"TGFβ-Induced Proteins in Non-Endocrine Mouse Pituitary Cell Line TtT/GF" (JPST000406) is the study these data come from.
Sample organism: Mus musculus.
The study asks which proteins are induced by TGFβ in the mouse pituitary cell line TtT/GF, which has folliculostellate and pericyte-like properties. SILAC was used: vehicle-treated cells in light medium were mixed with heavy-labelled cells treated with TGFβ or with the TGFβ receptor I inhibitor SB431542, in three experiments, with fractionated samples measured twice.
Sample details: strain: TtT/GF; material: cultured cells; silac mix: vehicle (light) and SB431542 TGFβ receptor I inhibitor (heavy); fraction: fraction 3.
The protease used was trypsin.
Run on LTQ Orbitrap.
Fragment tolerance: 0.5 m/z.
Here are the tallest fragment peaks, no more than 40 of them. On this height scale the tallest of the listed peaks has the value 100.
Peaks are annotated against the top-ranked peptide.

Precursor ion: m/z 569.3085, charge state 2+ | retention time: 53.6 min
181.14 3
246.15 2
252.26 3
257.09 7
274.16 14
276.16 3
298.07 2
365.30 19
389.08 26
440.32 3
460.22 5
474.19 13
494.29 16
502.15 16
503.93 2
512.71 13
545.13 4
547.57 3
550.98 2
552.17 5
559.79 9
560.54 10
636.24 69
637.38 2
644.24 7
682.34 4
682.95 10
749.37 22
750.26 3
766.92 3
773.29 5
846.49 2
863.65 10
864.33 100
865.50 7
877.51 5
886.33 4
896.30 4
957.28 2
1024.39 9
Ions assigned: y1 = 181.14 | y2 = 252.26 | y3 = 365.30 | y4 = 494.29 | y6 = 636.24 | y7 = 749.37 | y8 = 864.33 | y9 = 1024.39 | y9++ = 512.71 | b3 = 389.08 | b4 = 502.15 | b6 = 644.24 | b7 = 773.29 | b8 = 886.33 | b9 = 957.28 | y8-H2O = 846.49 | a2 = 246.15 | a4 = 474.19 | a5 = 545.13 | b2 or y5-H2O++ = 274.16 | parent-H2O++ = 560.54 | y6 iso1 = 637.38 | y7 iso1 = 750.26 | y8 iso1 = 865.50
Best match: IC(+57.02)DIAAELAR(+6.02)
Estimated confidence: near certain
Mods: carbamidomethylation on C2 and a heavy SILAC label on R10; Chemical formula: C41[13C]6H82N14O16S; Monoisotopic mass: 1136.5955 Da; Mass error: +6.1 ppm; Intensity explained: 83%; Cleavages seen: 8 of 9; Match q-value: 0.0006; Protein's organism: Mus musculus; Order taken from the database: none